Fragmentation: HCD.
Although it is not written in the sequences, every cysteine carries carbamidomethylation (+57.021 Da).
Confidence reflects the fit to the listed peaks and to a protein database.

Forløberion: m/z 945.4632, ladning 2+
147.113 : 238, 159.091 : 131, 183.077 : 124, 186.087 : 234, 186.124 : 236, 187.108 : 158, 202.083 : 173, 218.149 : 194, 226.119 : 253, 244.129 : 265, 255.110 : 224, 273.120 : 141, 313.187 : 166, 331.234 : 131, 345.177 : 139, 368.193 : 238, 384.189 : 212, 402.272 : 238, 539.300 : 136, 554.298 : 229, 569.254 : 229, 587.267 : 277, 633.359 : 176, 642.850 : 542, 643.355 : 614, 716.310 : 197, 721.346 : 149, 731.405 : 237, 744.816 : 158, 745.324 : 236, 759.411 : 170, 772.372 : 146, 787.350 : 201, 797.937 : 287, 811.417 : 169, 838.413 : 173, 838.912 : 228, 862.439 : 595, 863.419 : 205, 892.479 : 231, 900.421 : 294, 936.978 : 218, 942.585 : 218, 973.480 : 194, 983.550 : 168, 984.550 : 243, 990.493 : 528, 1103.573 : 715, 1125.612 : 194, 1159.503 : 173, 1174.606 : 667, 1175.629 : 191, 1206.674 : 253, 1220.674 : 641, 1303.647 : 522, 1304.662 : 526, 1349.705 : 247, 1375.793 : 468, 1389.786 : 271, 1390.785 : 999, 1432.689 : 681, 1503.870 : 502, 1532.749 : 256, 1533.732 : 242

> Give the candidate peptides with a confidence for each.
DVDKEEALQMEAEALAK (high)

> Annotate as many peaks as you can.
1103.573 [y10+]; 1432.689 [y13+]; 1174.606 [y11+]; 862.439 [y8+]; 990.493 [y9+]; 1303.647 [y12+]; 900.421 [b8+]; 587.267 [b5+]; 147.113 [y1+]; 402.272 [y4+]; 731.405 [y7+]; 745.324 [b13++ M+1]; 569.254 [b5-H2O+]; 838.912 [y15++ M+1]; 863.419 [b16-H2O++]; 787.350 [b7+]; 716.310 [b6+]; 218.149 [y2+]; 973.480 [y9-NH3+]; 838.413 [y15++]; 313.187 [ALQ internal]; 744.816 [b13++]; 187.108 [a2+]; 772.372 [y14-NH3++]; 331.234 [y3+]

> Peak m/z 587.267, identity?
At m/z 587.267 the ion is b5+, which denotes the first 5 residues (DVDKE), charge 1+.

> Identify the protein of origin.
Phosphatidylinositol 4-phosphate 3-kinase C2 domain-containing subunit alpha (PIK3C2A, O00443), residues 25 to 41.

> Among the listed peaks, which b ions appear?
b5, b6, b7, b8 and b13.